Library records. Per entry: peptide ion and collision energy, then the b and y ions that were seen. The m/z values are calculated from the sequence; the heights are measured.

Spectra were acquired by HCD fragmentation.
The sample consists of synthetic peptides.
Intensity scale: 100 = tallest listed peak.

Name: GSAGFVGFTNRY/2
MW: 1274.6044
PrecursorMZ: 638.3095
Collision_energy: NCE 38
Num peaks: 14
145.061 6 b2
216.098 7 b3
273.119 11 b4
338.182 3 y2
420.188 5 b5
452.225 6 y3
519.256 1 b6
553.273 13 y4
700.341 14 y5
757.363 100 y6
856.431 54 y7
1003.500 11 y8
1060.521 17 y9
1131.558 2 y10

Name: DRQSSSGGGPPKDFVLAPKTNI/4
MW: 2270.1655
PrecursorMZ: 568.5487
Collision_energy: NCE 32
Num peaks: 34
132.102 19 y1
244.117 1 b4++
246.145 3 y2
272.135 4 b2
286.674 21 y5++
322.192 3 y6++
347.193 5 y3
388.170 2 b8++
400.194 4 b3
416.681 4 b9++
465.207 4 b10++
475.287 9 y4
487.226 7 b4
513.734 3 b11++
572.340 100 y5
574.258 10 b5
577.781 6 b12++
635.295 57 b13++
642.334 4 b19+++
643.377 30 y6
661.290 10 b6
676.017 3 b20+++
708.829 75 b14++
714.031 7 b21+++
718.311 10 b7
720.417 3 y13++
756.461 15 y7
758.363 46 b15++
775.333 13 b8
814.905 10 b16++
832.354 37 b9
850.424 6 b17++
929.407 6 b10
1154.555 3 b12

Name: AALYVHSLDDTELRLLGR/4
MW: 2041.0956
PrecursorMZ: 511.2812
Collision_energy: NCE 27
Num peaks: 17
143.081 15 b2
175.119 2 y1
256.166 3 b3
364.250 5 y6++
479.296 9 y8++
508.942 32 y13+++
536.809 6 y9++
541.965 20 y14+++
594.323 7 y10++
596.320 45 y15+++
634.014 100 y16+++
650.865 7 y11++
657.693 32 y17+++
694.381 28 y12++
762.910 20 y13++
812.444 9 y14++
893.976 2 y15++